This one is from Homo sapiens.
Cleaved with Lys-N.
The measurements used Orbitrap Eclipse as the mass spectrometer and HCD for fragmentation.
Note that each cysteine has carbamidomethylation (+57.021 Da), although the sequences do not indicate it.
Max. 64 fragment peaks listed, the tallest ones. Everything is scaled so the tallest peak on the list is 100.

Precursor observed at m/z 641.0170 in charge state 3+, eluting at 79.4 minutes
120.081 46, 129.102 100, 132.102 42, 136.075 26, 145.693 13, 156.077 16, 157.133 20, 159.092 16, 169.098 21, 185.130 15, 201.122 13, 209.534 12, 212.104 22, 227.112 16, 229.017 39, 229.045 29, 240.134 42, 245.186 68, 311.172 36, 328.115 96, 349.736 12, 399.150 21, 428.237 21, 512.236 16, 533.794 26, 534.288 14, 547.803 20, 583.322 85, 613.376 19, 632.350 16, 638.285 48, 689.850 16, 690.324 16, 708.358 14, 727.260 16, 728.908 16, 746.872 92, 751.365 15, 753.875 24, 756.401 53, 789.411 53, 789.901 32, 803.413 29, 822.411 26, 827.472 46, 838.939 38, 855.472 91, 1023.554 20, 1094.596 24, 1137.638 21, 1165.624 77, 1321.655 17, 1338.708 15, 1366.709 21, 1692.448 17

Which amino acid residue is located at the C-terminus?
Leucine or isoleucine (L/I).

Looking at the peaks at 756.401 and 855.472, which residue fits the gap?
The match is valine (V): gap 99.071, residue mass 99.068.

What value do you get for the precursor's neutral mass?
Computed: 1920.029 Da. Method: (m/z − 1.00728) × 3.

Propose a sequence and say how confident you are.
1. KREEAAAVPAAAPDDLALL (prob. 99%)

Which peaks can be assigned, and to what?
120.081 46 none, 129.102 100 none, 132.102 42 y1, 136.075 26 none, 145.693 13 none, 156.077 16 none, 157.133 20 none, 159.092 16 none, 169.098 21 none, 185.130 15 none, 201.122 13 none, 209.534 12 none, 212.104 22 none, 227.112 16 none, 229.017 39 none, 229.045 29 none, 240.134 42 int(PAA), 245.186 68 y2, 311.172 36 int(PAAA), 328.115 96 int(PDD), 349.736 12 none, 399.150 21 int(APDD), 428.237 21 b8²⁺, 512.236 16 int(PDDLA), 533.794 26 none, 534.288 14 none, 547.803 20 b11²⁺, 583.322 85 b12²⁺, 613.376 19 none, 632.350 16 none, 638.285 48 none, 689.850 16 none, 690.324 16 none, 708.358 14 none, 727.260 16 none, 728.908 16 none, 746.872 92 b15²⁺, 751.365 15 none, 753.875 24 none, 756.401 53 b7, 789.411 53 none, 789.901 32 none, 803.413 29 b16²⁺, 822.411 26 none, 827.472 46 a8, 838.939 38 b17²⁺, 855.472 91 b8, 1023.554 20 b10, 1094.596 24 b11, 1137.638 21 a12, 1165.624 77 b12, 1321.655 17 none, 1338.708 15 none, 1366.709 21 none, 1692.448 17 none

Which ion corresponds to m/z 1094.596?
m/z 1094.596, ion b11, the first 11 residues (KREEAAAVPAA), charge 1+.

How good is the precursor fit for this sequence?
The calculated m/z is 641.0178, so the error is -1.3 ppm.

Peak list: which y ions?
y1 and y2.

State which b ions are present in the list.
b7, b8, b10, b11, b12, b15, b16 and b17.